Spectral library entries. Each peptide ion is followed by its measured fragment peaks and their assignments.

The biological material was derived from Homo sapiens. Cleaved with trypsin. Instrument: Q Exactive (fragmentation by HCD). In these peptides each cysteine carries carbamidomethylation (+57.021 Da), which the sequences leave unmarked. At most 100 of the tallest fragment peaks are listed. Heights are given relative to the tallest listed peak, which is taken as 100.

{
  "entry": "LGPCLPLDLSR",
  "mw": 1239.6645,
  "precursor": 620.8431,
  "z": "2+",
  "MZ": [120.0814,128.1075,129.1028,130.0657,130.0867,132.0813,133.0436,136.0762,141.1029,143.1185,147.1133,155.0819,157.1340,159.0922,167.0821,170.0608,171.1135,173.1291,175.1195,183.1499,185.1292,185.1655,187.0874,199.1812,201.1241,210.0261,211.1447,215.1397,224.1035,227.1756,229.1193,230.0964,233.1655,240.1345,242.0779,255.1499,257.1030,258.0916,258.1454,260.0886,261.1606,262.1518,272.1765,280.1665,282.1825,294.1836,300.1717,311.0998,315.1131,316.1513,327.1676,329.1103,332.1041,337.1877,355.1622,371.1758,373.1720,375.2365,400.2025,402.2198,414.2004,424.1836,428.1975,439.2683,442.1951,447.2397,450.2716,456.2945,460.2070,464.2106,482.2032,513.2872,521.2419,527.2837,535.7885,537.2687,541.2811,556.3074,564.2982,569.3785,603.3477,624.2422,668.4475,681.2642,700.4008,768.3857,781.5311,794.3486,795.4462,813.4854,839.4234,868.5649,925.5853,973.5156,980.4279,1022.6028,1040.6132,1070.5692,1093.5150,1127.5905],
  "relInt": [34,3,12,5,6,3,7,20,3,4,7,3,6,59,3,3,4,82,18,3,4,4,3,3,23,10,3,4,3,3,3,8,34,3,4,5,10,24,3,6,17,26,23,7,3,3,9,3,13,6,2,4,5,7,7,11,5,10,7,5,3,9,9,6,9,13,3,30,3,3,5,7,3,3,29,3,3,3,5,27,3,7,52,82,100,12,24,42,3,26,3,8,21,13,40,4,53,3,3,3],
  "ann": ["","","","","","","imm C(cam)","","","a2","","","","","","","b2","","y1","","","","","","","","","","","","","","","","","","","","","","","y2","","","","","","","int(GPC)","int(DLS)","","","","","","int(PCL)","","y3","a4","","","","b4","","","","","","","","","a5","","","y9 2+","","b5","","y10 2+","","y5","","","","y6","","","","","y7","","","","y8","","","","y9","","y10"]
}
Estimated confidence: 99%

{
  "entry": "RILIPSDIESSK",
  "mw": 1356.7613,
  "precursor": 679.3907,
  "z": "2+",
  "MZ": [120.0813,129.0663,129.1028,130.0656,130.0868,136.0762,141.1027,147.1133,157.0976,157.1089,157.1341,159.0921,169.0977,169.1340,169.9090,171.1133,173.1292,175.1196,185.0927,185.1291,185.1656,197.1292,199.0718,199.1086,201.0879,201.1242,210.0261,213.0881,216.0988,216.1347,226.1561,227.0666,229.1186,234.1454,240.1351,241.0826,243.1347,254.1508,259.0935,266.1509,272.1746,275.2086,282.1459,300.1197,304.1620,321.1778,325.2240,330.1661,342.1308,349.2233,355.1260,358.1612,383.2782,394.2463,416.2513,429.1996,432.2115,433.2072,436.2491,450.2188,468.3664,471.3306,496.3621,546.2913,560.2791,563.3048,616.3460,617.3394,644.3470,657.3719,661.3797,664.3444,670.3849,675.3799,703.3268,738.4892,746.3808,748.3929,754.3367,787.9478,788.4514,795.4745,825.5209,845.4509,862.4182,871.4936,883.3812,908.5580,926.4711,974.4938,984.4293,997.5143,1009.6074,1037.6014,1087.5825,1106.6278,1124.6381,1174.6075,1211.6643,1245.6461],
  "relInt": [14,7,92,22,25,19,15,56,8,9,20,28,26,33,11,7,15,29,14,18,8,22,11,9,8,21,8,8,12,13,7,8,14,44,12,10,9,12,9,11,7,11,8,12,13,74,13,12,9,11,9,26,9,13,21,8,9,9,20,19,14,57,63,9,13,35,12,12,9,27,7,17,39,36,17,36,24,9,15,10,11,100,12,29,31,28,8,26,13,24,16,12,12,46,8,7,20,21,16,9],
  "ann": ["","","y1-H2O","","y1-NH3","","","y1","","","","","","","","","","","","","","","","","","","","","","y2-H2O","","","","y2","","","","","","","","","","int(PSD)","","y3","","int(IES)","","","","int(DIE)","b3","","","","y4-H2O","","","y4","a4","","b4","","","y5","","","","","","","precursor-H2O 2+","","","","","","","","","b7","","","y8","","","b8","","","","","a9","b9","","b10-H2O","b10","","b11",""]
}
Estimated confidence: 99%